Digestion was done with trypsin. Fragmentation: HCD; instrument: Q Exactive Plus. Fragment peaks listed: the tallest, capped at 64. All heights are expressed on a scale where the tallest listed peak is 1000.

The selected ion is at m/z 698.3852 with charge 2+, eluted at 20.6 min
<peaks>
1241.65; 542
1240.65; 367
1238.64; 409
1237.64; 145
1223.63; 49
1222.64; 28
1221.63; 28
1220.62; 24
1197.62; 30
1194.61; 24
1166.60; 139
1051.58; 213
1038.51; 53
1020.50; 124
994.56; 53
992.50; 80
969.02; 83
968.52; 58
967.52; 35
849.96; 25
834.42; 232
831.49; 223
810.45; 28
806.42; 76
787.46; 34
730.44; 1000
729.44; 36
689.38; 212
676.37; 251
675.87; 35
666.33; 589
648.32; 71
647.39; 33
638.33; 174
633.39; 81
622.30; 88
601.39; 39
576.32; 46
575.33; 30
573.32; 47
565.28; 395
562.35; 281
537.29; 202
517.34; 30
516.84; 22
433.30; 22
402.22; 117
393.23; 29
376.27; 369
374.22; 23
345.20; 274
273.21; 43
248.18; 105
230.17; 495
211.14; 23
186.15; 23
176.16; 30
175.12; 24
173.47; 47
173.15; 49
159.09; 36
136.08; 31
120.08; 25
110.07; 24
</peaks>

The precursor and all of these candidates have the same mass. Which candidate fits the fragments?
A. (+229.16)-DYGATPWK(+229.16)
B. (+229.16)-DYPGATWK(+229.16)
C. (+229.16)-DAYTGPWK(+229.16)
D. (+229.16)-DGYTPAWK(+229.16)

Selected: D, (+229.16)-DGYTPAWK(+229.16). How many b and y ions match? 8 for A, 6 for B, 6 for C and 13 for D.

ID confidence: high
Peak identities:
- 376.27: y1
- 562.35: y2
- 633.39: y3
- 730.44: y4
- 831.49: y5
- 994.56: y6
- 1051.58: y7
- 345.20: b1
- 402.22: b2
- 565.28: b3
- 666.33: b4
- 834.42: b6
- 1020.50: b7
- 648.32: b4-H2O
- 374.22: a2
- 537.29: a3
- 638.33: a4
- 806.42: a6
- 992.50: a7
- 689.38: precursor-H2O^2+
- 136.08: imm(Y)
- 159.09: imm(W)
- 230.17: tag ion